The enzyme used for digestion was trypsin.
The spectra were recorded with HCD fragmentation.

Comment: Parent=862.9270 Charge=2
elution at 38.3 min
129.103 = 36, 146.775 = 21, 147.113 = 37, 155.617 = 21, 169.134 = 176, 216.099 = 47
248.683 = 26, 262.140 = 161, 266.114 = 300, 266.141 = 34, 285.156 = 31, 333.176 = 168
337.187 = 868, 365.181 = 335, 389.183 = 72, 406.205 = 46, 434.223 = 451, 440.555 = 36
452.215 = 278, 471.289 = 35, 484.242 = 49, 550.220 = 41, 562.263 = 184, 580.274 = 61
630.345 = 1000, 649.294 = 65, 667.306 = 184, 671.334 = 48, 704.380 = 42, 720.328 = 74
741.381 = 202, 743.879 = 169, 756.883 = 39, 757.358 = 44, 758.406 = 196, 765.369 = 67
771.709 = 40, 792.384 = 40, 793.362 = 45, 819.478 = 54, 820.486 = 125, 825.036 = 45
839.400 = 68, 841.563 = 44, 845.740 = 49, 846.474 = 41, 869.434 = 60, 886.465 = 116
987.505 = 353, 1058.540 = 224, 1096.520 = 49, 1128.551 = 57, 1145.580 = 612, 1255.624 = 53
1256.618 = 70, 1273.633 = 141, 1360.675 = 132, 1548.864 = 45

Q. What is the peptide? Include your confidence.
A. {"[Gln->pyro-Glu]-QGPVSQSATQQPVTADK": "99%"}

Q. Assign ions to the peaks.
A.
- 147.113: y1
- 262.140: y2
- 333.176: y3
- 434.223: y4
- 630.345: y6
- 758.406: y7
- 886.465: y8
- 987.505: y9
- 1058.540: y10
- 1145.580: y11
- 1273.633: y12
- 1360.675: y13
- 266.114: b3
- 365.181: b4
- 452.215: b5
- 580.274: b6
- 667.306: b7
- 839.400: b9
- 129.103: y1-H2O
- 741.381: y7-NH3
- 869.434: y8-NH3
- 1128.551: y11-NH3
- 1255.624: y12-H2O
- 1256.618: y12-NH3
- 562.263: b6-H2O
- 649.294: b7-H2O
- 720.328: b8-H2O
- 337.187: a4
- 216.099: internal SQ
- 484.242: internal PVTAD